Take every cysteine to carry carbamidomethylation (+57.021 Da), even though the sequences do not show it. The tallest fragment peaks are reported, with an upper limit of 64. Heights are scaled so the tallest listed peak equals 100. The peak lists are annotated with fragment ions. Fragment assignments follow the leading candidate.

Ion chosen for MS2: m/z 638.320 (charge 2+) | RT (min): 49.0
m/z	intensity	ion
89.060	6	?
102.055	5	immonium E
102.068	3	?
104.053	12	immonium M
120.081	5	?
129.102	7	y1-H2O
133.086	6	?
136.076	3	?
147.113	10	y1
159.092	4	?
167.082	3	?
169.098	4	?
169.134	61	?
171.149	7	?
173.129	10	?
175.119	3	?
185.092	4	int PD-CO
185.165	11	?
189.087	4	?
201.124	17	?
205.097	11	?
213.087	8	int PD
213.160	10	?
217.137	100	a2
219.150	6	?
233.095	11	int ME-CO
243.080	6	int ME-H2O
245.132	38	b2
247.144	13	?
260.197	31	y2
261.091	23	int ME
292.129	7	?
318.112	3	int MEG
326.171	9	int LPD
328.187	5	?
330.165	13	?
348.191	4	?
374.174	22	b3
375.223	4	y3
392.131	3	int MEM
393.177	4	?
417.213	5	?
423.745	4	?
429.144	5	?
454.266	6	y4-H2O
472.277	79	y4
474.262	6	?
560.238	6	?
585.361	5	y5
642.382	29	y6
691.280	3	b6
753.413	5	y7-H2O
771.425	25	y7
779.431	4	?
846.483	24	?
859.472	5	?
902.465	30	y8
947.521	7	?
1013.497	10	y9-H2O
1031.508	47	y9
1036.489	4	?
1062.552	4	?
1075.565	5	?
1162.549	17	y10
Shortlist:
1) IMEMEGLPDLK (0.99)
Mods: none
Elemental formula: C55H94N12O18S2
Bond coverage: 10 of 10
Precursor neutral mass: 1274.625 Da
Order not fixed by the main ion series: none

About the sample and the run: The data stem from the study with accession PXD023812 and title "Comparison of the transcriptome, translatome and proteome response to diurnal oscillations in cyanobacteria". Sampled organism(s): Synechocystis sp. PCC 6803 substr. GT-I. Bead-beating lysis in 8 M urea/TEAB, DTT/CAA reduction-alkylation, Lys-C then trypsin digestion, C18 Sep-Pak cleanup; nanoLC on 50 cm C18 column, 90 min gradient, Q Exactive HF data-dependent Top 8 acquisition. Recorded for this sample: strain: PCC 6803 substrain GT-I; material: cells; medium: BG-11; setting: turbidostat photobioreactor, artificial day-night light regime, 7% CO2. The protease used was trypsin. Spectra were recorded on Q Exactive HF using HCD fragmentation.